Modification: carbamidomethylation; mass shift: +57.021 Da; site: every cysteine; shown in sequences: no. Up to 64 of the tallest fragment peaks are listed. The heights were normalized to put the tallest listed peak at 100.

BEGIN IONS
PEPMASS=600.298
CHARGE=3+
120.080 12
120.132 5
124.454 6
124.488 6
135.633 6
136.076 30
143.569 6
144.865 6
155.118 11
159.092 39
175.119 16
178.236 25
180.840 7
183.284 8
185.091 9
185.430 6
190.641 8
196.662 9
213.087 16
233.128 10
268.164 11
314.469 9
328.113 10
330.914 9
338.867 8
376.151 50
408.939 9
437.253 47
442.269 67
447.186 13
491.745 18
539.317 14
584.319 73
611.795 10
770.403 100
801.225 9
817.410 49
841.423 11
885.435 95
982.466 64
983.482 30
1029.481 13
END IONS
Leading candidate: KELAPYDPDWFYVR 99%
Molecular formula: C87H119N19O23 | Matched intensity: 76% | Bond coverage: 8 of 13 | Observed mass: 1797.872 Da
Annotated peaks: 120.080 [F immonium], 136.076 [Y immonium], 159.092 [W immonium], 175.119 [y1], 185.091 [internal DP-CO], 213.087 [internal DP], 328.113 [internal DPD], 376.151 [internal PYD], 437.253 [y3], 442.269 [b4], 447.186 [internal APYD], 491.745 [y7^2+], 539.317 [b5], 584.319 [y4], 770.403 [y5], 817.410 [b7], 885.435 [y6], 982.466 [y7], 1029.481 [b9]

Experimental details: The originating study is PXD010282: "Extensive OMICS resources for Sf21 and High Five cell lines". Organisms in this study: Spodoptera frugiperda and Trichoplusia ni. Sample conditions: strain: High Five; material: cells; extract: tryptic peptides, high pH reversed-phase prefractionated; method: MaxQuant Andromeda peak list, HCD FTMS. Enzyme used for proteolysis: trypsin. These are deconvoluted peaks, so an ion of higher charge, the precursor included, can appear at its 1+ m/z.